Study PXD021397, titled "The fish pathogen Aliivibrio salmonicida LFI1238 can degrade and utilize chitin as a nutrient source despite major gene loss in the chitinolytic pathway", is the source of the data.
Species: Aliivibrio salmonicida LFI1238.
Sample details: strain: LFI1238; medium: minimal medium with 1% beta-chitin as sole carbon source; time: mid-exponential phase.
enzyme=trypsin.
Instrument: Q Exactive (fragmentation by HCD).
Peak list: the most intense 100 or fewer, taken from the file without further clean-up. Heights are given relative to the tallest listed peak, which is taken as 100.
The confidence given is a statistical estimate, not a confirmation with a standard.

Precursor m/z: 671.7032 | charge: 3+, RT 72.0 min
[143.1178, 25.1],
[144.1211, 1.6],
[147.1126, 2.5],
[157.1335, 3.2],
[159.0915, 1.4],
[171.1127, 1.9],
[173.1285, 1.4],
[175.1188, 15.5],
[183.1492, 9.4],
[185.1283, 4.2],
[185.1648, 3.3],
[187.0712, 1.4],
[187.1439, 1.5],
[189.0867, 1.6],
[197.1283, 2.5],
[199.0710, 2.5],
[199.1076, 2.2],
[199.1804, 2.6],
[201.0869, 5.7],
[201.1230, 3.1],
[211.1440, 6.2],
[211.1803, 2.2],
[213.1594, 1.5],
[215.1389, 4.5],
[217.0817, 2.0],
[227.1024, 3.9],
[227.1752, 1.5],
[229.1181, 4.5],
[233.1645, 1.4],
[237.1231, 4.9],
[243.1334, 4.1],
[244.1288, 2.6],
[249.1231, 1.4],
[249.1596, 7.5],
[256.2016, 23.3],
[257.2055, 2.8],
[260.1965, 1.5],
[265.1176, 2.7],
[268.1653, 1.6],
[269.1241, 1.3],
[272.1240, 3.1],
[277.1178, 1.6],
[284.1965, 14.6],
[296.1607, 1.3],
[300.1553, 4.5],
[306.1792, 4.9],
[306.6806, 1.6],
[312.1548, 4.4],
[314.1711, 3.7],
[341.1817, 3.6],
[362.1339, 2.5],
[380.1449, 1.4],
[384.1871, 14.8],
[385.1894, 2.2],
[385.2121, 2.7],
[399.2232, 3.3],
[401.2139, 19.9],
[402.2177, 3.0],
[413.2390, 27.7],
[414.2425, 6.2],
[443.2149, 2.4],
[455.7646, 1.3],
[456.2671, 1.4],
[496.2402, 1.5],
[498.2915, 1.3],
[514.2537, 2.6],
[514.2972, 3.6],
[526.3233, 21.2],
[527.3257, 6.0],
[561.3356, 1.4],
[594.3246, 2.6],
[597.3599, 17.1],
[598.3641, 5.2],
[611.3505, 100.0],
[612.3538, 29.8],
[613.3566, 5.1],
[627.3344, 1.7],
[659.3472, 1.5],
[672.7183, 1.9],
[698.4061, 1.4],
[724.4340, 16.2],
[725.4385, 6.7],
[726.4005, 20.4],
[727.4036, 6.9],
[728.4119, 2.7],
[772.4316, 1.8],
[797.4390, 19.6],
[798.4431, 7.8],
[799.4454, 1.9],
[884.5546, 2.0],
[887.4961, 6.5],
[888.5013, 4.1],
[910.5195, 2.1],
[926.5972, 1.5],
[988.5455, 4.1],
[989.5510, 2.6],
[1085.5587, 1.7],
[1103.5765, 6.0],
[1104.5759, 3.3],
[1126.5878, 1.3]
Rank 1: [Carbamidomethyl]-IIELAEALDTYIPLPER (90%)
PTMs: carbamidomethylation on the N-terminus; Matched intensity: 88%; Bonds covered: 15 of 16; From protein: Elongation factor Tu (tuf, B6ENS0); Protein's organism: Aliivibrio salmonicida; Stretches of unproven order: P15-E16
Annotated peaks: 143.1178: a1, 144.1211: a1 13C, 157.1335: int(LA-28), 171.1127: b1, 175.1188: y1, 183.1492: int(IP-28), 185.1283: int(LA), 189.0867: int(DT-28), 199.0710: int(DT-18), 199.1076: int(PE-28), 201.0869: int(AE), 201.1230: int(LD-28), 211.1440: int(IP), 215.1389: int(IE-28), 217.0817: int(DT), 227.1024: int(PE), 229.1181: int(LD), 237.1231: int(TY-28), 243.1334: int(IE), 256.2016: a2, 257.2055: a2 13C, 265.1176: int(TY), 272.1240: int(AEA), 284.1965: b2, 296.1607: int(ELA-18), 300.1553: int(ALD), 306.1792: y5^2, 306.6806: y5^2 13C, 314.1711: int(ELA), 362.1339: int(DTY-18), 380.1449: int(DTY), 384.1871: y3-17, 385.1894: y3-17 13C, 401.2139: y3, 402.2177: y3 13C, 413.2390: b3, 414.2425: b3 13C, 443.2149: int(ELAE), 514.2972: y4, 526.3233: b4, 527.3257: b4 13C, 594.3246: y5-17, 597.3599: b5, 598.3641: b5 13C, 611.3505: y5, 612.3538: y5 13C, 613.3566: y5 13C2, 698.4061: a6, 724.4340: y6, 725.4385: y6 13C, 726.4005: b6, 727.4036: b6 13C, 728.4119: b6 13C2, 797.4390: b7, 798.4431: b7 13C, 799.4454: b7 13C2, 887.4961: y7, 888.5013: y7 13C, 910.5195: b8, 988.5455: y8, 989.5510: y8 13C, 1085.5587: y9-18, 1103.5765: y9, 1104.5759: y9 13C, 1126.5878: b10